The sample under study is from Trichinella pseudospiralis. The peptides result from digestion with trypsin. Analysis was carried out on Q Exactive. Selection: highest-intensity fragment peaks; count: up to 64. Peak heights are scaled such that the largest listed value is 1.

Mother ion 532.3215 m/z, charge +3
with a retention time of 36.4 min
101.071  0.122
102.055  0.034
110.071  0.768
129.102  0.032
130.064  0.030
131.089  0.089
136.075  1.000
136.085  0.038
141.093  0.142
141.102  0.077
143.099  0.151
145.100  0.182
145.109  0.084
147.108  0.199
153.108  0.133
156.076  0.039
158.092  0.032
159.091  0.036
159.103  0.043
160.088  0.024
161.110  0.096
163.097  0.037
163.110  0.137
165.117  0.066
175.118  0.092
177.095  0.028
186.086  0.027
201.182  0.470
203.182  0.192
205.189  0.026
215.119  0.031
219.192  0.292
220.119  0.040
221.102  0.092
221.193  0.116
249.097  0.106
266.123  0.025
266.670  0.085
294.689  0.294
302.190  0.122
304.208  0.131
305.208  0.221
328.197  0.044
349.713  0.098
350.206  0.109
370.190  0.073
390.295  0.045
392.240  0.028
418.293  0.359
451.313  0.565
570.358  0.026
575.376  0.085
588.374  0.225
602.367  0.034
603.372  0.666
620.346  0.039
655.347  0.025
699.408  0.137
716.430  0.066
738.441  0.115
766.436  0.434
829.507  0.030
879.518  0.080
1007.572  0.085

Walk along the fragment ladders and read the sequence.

In neutral form, the 3+ precursor at m/z 532.3215 has a mass of 1593.943 Da.

The y ladder begins at 19.018 (water plus a proton) and is read from the C-terminus:
y1 451.313: +432.295 = K(+304.21)
y2 588.374: +137.061 = H
y3 716.430: +128.056 = Q
y4 829.507: +113.077 = L/I
What is left from the last y ion to MH+: 765.44 = an unassigned stretch

Here is the b series, read from the N-terminus and starting from a proton (1.007):
b1 418.293: +417.286 = L/I with the terminal +304.21
b3 603.372: +185.079 = tentatively A + N, or G + Q, order unknown
b4 766.436: +163.064 = Y
b5 879.518: +113.082 = L/I
b6 1007.572: +128.054 = Q
From the end of the b ladder to the whole peptide (MH+, less water): 569.37 = tentatively H + K(+304.21), order unknown

The steps fix [iTRAQ8plex]-L<185.079>YLQHK[iTRAQ8plex], where a mass stands for residues that they leave open. L = Leu or Ile.

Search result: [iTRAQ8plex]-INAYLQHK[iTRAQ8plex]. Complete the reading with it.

185.079 Da is NA, whose residues add up to 185.080.
Whole peptide: calculated 1593.945 Da, measured 1593.943.

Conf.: 99%
Fragment matches: {"101.071": "immonium Q", "110.071": "immonium H", "136.075": "immonium Y", "158.092": "internal NA-CO", "186.086": "internal NA", "266.123": "internal QH", "294.689": "y2++", "305.208": "tag ion", "350.206": "y3-NH3++", "390.295": "a1", "418.293": "b1", "451.313": "y1", "570.358": "y2-H2O", "575.376": "a3", "588.374": "y2", "603.372": "b3", "699.408": "y3-NH3", "716.430": "y3", "738.441": "a4", "766.436": "b4", "829.507": "y4", "879.518": "b5", "1007.572": "b6"}